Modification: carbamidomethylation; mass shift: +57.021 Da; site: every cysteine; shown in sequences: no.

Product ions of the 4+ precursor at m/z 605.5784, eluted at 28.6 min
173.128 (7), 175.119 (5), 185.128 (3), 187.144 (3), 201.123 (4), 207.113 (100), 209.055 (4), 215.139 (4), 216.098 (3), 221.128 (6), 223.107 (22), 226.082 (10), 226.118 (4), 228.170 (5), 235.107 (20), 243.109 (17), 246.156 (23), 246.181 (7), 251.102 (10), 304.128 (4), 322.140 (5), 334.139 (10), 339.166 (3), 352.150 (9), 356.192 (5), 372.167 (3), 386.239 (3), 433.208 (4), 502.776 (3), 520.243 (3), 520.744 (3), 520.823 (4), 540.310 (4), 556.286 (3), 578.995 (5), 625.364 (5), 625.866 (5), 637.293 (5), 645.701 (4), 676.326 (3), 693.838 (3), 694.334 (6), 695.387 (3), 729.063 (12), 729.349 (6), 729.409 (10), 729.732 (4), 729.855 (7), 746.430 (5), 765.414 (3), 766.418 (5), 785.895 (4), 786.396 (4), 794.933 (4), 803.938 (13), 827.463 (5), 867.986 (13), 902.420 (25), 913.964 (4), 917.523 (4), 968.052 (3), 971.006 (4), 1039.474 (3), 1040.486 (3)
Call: SFSYTVKDELGIHARPAGMLVK
Probability correct: 90%
Also possible: none found
Chemical formula: C109H175N29O31S
Calculated monoisotopic mass: 2418.2730 Da
Intensity explained: 59%
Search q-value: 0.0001
Species: Roseburia intestinalis
Precursor neutral mass: 2418.284 Da
Stretches of unproven order: S1-F2, E9-L10, G11-I12, H13-L20, V21-K22
Peak assignments:
207.113 a2
223.107 internal SY-CO
235.107 b2
867.986 y16++
803.938 y15++
729.063 y20+++
334.139 internal SYT-H2O
251.102 internal SY
352.150 internal SYT
173.128 internal TV-CO
246.181 y2
746.430 y14++
625.866 y12++ 13C
625.364 y12++
322.140 b3
228.170 y2-H2O
578.995 y16+++
540.310 y10++
304.128 b3-H2O
917.523 y17++
201.123 internal TV
794.933 y15-H2O++
226.118 internal PAG
645.701 y18+++
520.744 b9-H2O++ 13C
968.052 y18++
1040.486 b9-H2O 13C
1039.474 b9-H2O
520.243 b9-H2O++

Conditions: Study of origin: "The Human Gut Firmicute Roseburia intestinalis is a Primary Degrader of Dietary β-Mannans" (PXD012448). This one is from Roseburia intestinalis L1-82. Mid-exponential cultures; bead-beating lysis, TCA precipitation, SDS-PAGE cut into five slices, in-gel tryptic digestion, C18 ZipTip desalting; nanoLC-MS/MS on Q Exactive; MaxQuant label-free quantification. The peptides result from digestion with trypsin. Instrument: Q Exactive; fragmentation: HCD.